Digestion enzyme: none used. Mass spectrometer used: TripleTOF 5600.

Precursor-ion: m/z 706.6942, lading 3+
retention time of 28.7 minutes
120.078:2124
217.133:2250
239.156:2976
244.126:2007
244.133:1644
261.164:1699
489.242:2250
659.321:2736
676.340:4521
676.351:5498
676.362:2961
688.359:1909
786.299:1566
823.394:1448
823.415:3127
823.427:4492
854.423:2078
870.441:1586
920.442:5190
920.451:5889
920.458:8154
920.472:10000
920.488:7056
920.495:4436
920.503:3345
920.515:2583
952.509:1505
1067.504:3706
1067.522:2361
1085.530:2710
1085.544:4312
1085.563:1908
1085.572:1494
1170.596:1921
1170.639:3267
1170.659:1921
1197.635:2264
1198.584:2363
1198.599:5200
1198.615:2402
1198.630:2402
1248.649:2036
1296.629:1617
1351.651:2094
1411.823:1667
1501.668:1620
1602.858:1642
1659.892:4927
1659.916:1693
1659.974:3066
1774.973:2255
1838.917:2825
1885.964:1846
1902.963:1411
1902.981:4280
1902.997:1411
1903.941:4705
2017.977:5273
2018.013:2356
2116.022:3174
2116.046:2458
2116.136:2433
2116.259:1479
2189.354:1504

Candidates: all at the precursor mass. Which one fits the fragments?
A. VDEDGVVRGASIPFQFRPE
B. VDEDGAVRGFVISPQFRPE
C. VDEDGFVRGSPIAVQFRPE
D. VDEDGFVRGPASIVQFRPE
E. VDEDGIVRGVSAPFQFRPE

The answer is A.

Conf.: almost certain
Fragment matches:
m/z 120.078: imm(F)
m/z 659.321: y5-NH3
m/z 676.340: y5
m/z 676.362: int. PFQFR
m/z 823.415: y6
m/z 870.441: b8
m/z 920.458: y7
m/z 952.509: y17 2+
m/z 1067.504: b11-H2O
m/z 1085.530: b11
m/z 1198.599: b12
m/z 1248.649: y11
m/z 1602.858: y14
m/z 1659.892: y15
m/z 1774.973: y16
m/z 1885.964: y17-H2O
m/z 1903.941: y17